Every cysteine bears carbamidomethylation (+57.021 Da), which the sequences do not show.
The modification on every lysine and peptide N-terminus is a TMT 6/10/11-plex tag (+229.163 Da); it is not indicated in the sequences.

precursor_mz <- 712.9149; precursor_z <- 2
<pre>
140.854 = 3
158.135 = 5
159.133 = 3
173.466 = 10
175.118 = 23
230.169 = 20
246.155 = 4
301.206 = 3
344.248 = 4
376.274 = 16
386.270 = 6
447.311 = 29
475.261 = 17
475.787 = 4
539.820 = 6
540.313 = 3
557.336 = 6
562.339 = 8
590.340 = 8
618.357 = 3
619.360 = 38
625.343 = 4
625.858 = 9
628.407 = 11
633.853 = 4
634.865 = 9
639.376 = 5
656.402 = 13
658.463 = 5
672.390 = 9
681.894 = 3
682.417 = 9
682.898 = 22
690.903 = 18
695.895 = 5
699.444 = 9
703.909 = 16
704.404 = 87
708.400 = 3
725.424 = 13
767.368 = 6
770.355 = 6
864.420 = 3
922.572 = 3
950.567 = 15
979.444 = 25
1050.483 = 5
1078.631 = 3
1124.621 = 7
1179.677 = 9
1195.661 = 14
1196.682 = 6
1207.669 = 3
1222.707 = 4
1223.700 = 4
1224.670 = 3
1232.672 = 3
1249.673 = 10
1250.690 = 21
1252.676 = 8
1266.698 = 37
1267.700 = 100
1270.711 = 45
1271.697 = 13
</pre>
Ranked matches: {"AKYEQTAR": "99%"}
Calculated monoisotopic mass: 1423.8189 Da
Precursor mass error: -2.6 ppm
Backbone bonds with an ion: 6 of 7
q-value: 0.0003
From protein: Ubiquitin-conjugating enzyme E2-16 kDa (CTHT_0016670, G0S2B7)
Neutral mass: 1423.815 Da
Interpreted peaks:
- 175.118: y1
- 246.155: y2
- 475.261: y4
- 767.368: y6
- 1124.621: y7
- 301.206: b1
- 658.463: b2
- 950.567: b4
- 475.787: b4²⁺
- 1078.631: b5
- 539.820: b5²⁺
- 1179.677: b6
- 590.340: b6²⁺
- 625.858: b7²⁺
- 922.572: a4
- 703.909: parent-H2O²⁺
- 704.404: parent-NH3²⁺
- 230.169: cleaved tag

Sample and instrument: Material from Thermochaetoides thermophila was analysed. Sample conditions: strain: CGMCC 3.17990; material: mycelium; medium: CCM medium; time: 3 days growth; temperature: 30, 50 and 55 °C mixed in one TMT set; fraction: 11. Digestion of the proteins employed trypsin. MS/MS on Q Exactive Plus, fragmentation by HCD.